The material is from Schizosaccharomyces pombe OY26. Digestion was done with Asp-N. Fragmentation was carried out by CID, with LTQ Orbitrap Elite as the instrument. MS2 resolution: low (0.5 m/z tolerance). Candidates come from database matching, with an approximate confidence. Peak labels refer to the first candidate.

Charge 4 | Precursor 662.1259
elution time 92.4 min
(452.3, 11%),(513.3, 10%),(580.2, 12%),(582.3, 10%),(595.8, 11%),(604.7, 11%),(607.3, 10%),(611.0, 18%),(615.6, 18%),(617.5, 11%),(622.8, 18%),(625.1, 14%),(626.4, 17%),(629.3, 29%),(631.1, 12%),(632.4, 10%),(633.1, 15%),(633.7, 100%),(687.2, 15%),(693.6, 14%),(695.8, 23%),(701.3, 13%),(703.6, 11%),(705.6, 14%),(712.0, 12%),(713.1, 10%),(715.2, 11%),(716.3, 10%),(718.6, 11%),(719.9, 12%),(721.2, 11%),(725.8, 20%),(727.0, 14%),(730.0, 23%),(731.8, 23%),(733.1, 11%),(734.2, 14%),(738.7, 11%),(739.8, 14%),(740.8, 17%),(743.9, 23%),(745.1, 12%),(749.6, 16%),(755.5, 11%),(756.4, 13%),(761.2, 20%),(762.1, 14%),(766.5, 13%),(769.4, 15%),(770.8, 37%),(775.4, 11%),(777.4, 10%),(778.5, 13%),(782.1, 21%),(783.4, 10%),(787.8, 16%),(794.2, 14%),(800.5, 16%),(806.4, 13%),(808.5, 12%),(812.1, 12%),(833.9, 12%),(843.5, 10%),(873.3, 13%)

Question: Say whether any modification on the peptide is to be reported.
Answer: No, none.

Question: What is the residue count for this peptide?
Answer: The peptide is 25 residues long.

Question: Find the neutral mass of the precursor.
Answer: Neutral mass = 4 × (m/z − 1.00728) = 2644.474 Da.

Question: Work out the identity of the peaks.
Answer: y15^2 = 761.2

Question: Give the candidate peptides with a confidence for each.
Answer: DPSKGWVVQKFGGTSVGKFPIKIAV
How sure: almost certain, 99%

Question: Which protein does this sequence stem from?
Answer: Aspartokinase (hom3, O60163), residues 10 to 34.

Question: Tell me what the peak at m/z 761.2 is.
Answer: Ion: y15^2. m/z: 761.2. Corresponds to the last 15 residues (FGGTSVGKFPIKIAV), charge 2+.

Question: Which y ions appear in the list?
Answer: y15.